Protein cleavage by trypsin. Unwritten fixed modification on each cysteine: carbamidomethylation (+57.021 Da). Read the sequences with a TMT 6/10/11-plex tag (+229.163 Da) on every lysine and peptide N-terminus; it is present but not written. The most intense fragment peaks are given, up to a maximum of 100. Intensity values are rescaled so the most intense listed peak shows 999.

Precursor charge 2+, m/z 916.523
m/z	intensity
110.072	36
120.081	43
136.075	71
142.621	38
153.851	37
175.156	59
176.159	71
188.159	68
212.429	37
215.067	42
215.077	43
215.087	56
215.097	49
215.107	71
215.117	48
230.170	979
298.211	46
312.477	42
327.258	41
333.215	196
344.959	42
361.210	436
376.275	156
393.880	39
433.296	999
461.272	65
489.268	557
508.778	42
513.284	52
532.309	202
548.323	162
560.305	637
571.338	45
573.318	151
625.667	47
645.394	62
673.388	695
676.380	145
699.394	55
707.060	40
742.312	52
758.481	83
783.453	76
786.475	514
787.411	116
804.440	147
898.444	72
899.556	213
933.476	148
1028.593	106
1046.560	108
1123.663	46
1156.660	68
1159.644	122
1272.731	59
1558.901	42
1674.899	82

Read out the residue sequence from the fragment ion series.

In neutral form, the 2+ precursor at m/z 916.523 has a mass of 1831.031 Da.

y ions, from the C-terminus, starting at water plus a proton (19.018):
y1 376.275: +357.257 = K(+229.16)
y2 433.296: +57.021 = G
y3 548.323: +115.027 = D
y4 676.380: +128.057 = Q
y5 804.440: +128.060 = Q
y6 933.476: +129.036 = E
y7 1046.560: +113.084 = L/I
y8 1159.644: +113.084 = L/I
y9 1272.731: +113.087 = L/I
Whole peptide (MH+) minus the last y ion: 559.31 = an unassigned stretch

b ladder (N-terminus first), start = proton (1.007):
b1 361.210: +360.203 = M with the terminal +229.16
b2 489.268: +128.058 = Q
b3 560.305: +71.037 = A
b4 673.388: +113.083 = L/I
b5 786.475: +113.087 = L/I
b6 899.556: +113.081 = L/I
b7 1028.593: +129.037 = E
b8 1156.660: +128.067 = Q

The peptide MQALLLEQQDGK is the match, with a theoretical mass of 1831.028 Da. These steps cannot tell L from I.

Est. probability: 90%
Other contenders: MQALILEQQDGK, 10%
Assigned peaks (best match):
tag ion	230.170
int(ALL)	298.211
a1	333.215
b1	361.210
y1	376.275
y2	433.296
a2	461.272
b2	489.268
a3	532.309
y3	548.323
b3	560.305
a4	645.394
b4	673.388
y4	676.380
a5	758.481
b5	786.475
y5-NH3	787.411
y5	804.440
b6	899.556
y6	933.476
b7	1028.593
y7	1046.560
b8	1156.660
y8	1159.644
y9	1272.731